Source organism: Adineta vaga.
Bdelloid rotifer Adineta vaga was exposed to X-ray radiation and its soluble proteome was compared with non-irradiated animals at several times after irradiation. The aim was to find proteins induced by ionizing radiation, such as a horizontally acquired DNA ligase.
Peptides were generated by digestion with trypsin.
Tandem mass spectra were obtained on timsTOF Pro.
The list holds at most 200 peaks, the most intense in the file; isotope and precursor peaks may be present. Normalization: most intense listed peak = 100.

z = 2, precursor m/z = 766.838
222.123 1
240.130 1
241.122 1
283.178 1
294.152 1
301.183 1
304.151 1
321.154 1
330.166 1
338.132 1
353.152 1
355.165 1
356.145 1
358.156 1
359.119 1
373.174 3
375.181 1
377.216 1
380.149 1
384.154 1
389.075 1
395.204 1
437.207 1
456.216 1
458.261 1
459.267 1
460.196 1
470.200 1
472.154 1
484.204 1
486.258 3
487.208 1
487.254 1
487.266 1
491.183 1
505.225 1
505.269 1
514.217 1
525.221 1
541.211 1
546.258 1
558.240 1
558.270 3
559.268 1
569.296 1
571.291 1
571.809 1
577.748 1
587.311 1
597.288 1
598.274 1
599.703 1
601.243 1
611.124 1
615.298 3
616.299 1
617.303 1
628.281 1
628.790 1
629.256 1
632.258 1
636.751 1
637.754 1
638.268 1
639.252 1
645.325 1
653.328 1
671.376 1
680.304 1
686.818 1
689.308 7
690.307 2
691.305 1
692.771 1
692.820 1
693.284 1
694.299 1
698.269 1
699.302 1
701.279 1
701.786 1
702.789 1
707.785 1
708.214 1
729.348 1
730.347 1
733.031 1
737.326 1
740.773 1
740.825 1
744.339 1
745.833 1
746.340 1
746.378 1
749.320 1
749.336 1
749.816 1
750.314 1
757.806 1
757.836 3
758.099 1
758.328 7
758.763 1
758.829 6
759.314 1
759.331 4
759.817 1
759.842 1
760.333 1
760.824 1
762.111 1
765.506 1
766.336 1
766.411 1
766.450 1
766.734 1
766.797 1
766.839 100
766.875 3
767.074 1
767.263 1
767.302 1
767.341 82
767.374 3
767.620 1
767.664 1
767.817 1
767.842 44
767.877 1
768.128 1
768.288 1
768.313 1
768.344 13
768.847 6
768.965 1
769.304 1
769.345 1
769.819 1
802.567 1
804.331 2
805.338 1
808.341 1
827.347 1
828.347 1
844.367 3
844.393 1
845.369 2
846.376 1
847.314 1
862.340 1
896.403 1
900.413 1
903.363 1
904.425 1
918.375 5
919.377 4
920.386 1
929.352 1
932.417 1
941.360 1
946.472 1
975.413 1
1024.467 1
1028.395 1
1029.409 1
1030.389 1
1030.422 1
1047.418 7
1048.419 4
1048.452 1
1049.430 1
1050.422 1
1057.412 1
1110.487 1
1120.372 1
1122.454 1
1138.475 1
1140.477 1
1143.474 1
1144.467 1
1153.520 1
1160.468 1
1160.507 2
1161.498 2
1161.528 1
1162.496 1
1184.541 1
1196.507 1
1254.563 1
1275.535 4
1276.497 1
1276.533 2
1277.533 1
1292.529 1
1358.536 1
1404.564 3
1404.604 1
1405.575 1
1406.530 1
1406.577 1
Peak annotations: 395.204 = y3, 558.270 = y4, 689.308 = y5, 804.331 = y6, 918.375 = y7, 1047.418 = y8, 1160.507 = y9, 1275.535 = y10, 638.268 = y10^2+, 1404.564 = y11, 702.789 = y11^2+, 373.174 = b3, 486.258 = b4, 615.298 = b5, 729.348 = b6, 844.367 = b7, 975.413 = b8, 1138.475 = b9, 1358.536 = b11, 321.154 = y2-17, 1029.409 = y8-18, 1030.389 = y8-17, 1143.474 = y9-17, 629.256 = y10-18^2+, 240.130 = b2-18, 241.122 = b2-17, 355.165 = b3-18, 356.145 = b3-17, 597.288 = b5-18, 598.274 = b5-17, 827.347 = b7-17, 458.261 = a4, 757.836 = parent-18^2+, 758.328 = parent-17^2+, 766.839 = parent^2+, 359.119 = int(END), 384.154 = int(YGY), 459.267 = a4 isotope, 487.266 = b4 isotope, 616.299 = b5 isotope, 617.303 = b5 2nd isotope, 690.307 = y5 isotope, 691.305 = y5 2nd isotope, 730.347 = b6 isotope, 758.829 = parent-17^2+ isotope, 759.331 = parent-17^2+ 2nd isotope, 805.338 = y6 isotope, 828.347 = b7-17 isotope, 845.369 = b7 isotope, 846.376 = b7 2nd isotope, 919.377 = y7 isotope, 920.386 = y7 2nd isotope, 1030.422 = y8-18 isotope, 1048.419 = y8 isotope, 1049.430 = y8 2nd isotope, 1276.533 = y10 isotope, 1277.533 = y10 2nd isotope, 1405.575 = y11 isotope, 1406.577 = y11 2nd isotope
Suggested sequence: KEDIENDMYGYR
Conf.: near certain, 99%
Mods: none | Observed mass: 1531.661 Da